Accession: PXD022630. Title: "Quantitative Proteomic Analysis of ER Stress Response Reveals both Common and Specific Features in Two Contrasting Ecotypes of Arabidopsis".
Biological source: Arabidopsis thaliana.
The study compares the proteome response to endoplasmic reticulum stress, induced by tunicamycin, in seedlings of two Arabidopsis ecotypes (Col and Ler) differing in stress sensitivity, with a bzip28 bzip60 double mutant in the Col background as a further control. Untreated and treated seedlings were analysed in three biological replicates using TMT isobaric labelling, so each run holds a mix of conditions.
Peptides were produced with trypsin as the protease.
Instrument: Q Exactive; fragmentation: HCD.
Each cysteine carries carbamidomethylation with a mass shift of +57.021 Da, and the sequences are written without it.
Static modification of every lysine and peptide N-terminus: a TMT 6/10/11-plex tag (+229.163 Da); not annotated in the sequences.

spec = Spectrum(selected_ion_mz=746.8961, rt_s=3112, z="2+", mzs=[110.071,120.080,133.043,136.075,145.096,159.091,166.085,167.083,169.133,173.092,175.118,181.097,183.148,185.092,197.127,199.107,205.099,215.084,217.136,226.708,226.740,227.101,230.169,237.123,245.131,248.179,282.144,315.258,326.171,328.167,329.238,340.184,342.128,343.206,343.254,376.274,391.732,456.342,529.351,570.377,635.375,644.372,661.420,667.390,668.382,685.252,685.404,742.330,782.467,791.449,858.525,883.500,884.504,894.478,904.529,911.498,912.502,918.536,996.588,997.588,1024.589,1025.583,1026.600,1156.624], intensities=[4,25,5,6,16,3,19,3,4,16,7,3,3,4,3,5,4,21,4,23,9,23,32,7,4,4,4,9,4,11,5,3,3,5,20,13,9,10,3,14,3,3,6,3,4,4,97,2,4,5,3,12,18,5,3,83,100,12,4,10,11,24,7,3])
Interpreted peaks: 166.085 (y1 +F), 237.123 (y2 +A), 343.254 (b1 +I), 456.342 (b2 +L), 570.377 (b3 +N), 685.404 (b4 +D), 782.467 (b5 +P), 911.498 (b6 +E), 1024.589 (b7 +L), 667.390 (b4-H2O), 668.382 (b4-NH3), 894.478 (b6-NH3), 315.258 (a1), 883.500 (a6), 996.588 (a7), 340.184 (int(PEL)), 342.128 (int(DPE)), 120.080 (imm(F)), 230.169 (whole tag)
Rank 1: ILNDPELMTAF [99%]
Formula: C65[13C]4H110N13[15N]O20S
Calculated mass: 1491.7846 Da
Error: -4.7 ppm
Matched intensity: 46%
Bond coverage: 9 of 10
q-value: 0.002
Measured neutral mass: 1491.778 Da
Cleavage: one end was not made by the enzyme
Stretches of unproven order: M8-T9